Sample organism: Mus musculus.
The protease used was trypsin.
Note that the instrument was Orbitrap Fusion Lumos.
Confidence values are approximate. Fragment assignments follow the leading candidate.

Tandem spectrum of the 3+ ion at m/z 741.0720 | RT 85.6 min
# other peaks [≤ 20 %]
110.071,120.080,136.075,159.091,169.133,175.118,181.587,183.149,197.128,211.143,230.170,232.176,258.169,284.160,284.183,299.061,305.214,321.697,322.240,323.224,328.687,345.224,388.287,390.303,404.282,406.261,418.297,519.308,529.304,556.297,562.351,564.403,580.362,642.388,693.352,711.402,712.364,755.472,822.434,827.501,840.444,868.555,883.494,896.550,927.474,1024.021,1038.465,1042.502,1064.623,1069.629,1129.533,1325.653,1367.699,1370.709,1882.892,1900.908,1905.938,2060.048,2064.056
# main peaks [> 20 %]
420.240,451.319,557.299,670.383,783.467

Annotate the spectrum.
451.319 = y1 | 580.362 = y2 | 711.402 = y3 | 840.444 = y4 | 927.474 = y5 | 1042.502 = y6 | 1129.533 = y7 | 1325.653 = y9 | 420.240 = b1 | 557.299 = b2 | 670.383 = b3 | 783.467 = b4 | 896.550 = b5 | 562.351 = y2-H2O | 822.434 = y4-H2O | 529.304 = a2 | 642.388 = a3 | 755.472 = a4 | 868.555 = a5 | 169.133 = internal PV-CO | 183.149 = internal IP-CO | 197.128 = internal PV | 211.143 = internal IP | 284.160 = internal PVS | 110.071 = imm(H) | 305.214 = intact tag

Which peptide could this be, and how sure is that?
[TMTpro]-DHLLIPVSN[Deamidated]SEMEK[TMTpro] - secure

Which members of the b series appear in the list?
b1, b2, b3, b4 and b5.

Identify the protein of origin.
N(G),N(G)-dimethylarginine dimethylaminohydrolase 1 (Ddah1, Q9CWS0), residues 254 to 267.

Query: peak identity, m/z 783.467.
The identity of the m/z 783.467 peak is b4: the first 4 residues (DHLL), charge 1+.